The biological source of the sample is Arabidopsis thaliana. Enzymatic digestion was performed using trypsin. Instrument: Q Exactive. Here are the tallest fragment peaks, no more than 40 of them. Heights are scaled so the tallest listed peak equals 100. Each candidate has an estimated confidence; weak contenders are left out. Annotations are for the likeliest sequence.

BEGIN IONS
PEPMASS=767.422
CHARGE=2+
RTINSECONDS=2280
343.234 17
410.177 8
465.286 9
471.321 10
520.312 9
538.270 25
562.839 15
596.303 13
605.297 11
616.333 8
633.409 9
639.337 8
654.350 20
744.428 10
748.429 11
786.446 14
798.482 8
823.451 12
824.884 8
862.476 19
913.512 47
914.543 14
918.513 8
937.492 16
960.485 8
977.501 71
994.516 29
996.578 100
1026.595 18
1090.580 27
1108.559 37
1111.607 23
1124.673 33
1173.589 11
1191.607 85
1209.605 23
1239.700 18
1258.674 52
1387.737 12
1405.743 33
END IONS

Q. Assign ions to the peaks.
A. y(3) (343.234), y(6) (616.333), y(8) (786.446), y(10) (996.578), y(11) (1111.607), y(12) (1258.674), y(13) (1405.743), b(4) (538.270), b(8) (918.513), b(11) (1191.607), b(11)++ (596.303), b(13) (1387.737), b(11)-H2O (1173.589)

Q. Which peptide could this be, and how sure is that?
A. KFFDPLGLASDPVK (prob. 99%)

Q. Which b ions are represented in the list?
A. b4, b8, b11 and b13.